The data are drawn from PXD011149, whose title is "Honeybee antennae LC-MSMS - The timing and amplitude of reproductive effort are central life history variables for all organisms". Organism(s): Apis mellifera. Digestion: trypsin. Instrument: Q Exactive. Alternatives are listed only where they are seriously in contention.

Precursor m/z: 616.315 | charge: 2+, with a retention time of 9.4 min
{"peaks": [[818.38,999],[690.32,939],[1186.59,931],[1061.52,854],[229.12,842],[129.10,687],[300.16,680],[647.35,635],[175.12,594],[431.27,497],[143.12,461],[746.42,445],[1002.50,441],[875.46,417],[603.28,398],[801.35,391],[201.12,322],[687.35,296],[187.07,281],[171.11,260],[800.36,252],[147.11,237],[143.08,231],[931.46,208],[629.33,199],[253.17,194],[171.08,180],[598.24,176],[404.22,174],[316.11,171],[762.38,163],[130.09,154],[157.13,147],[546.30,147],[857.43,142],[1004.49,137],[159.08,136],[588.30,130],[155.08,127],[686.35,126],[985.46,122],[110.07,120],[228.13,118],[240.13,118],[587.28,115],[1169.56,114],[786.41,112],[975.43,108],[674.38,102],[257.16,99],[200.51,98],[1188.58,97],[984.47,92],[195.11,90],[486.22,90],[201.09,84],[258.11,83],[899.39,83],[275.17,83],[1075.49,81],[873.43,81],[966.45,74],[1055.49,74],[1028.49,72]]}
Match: AVGEEVTDGAKR
Conf.: 99%
PTMs: none
Elemental formula: C50H86N16O20
Calculated mass: 1230.6204 Da
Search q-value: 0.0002
From protein: Microtubule-associated protein futsch isoform X1 (LOC409051, A0A7M7L2Y3)
Residues: 3375-3386
Taxon: Apis mellifera
Observed mass: 1230.615 Da
Assignments:
ion	m/z
a(2)	143.12
b(2)	171.11
y(1)	175.12
b(3)	228.13
GAK internal	257.16
GEE internal	316.11
y(4)	431.27
b(5)	486.22
y(5)	546.30
y(6)-18	629.33
y(6)	647.35
y(7)	746.42
y(8)	875.46
y(10)	1061.52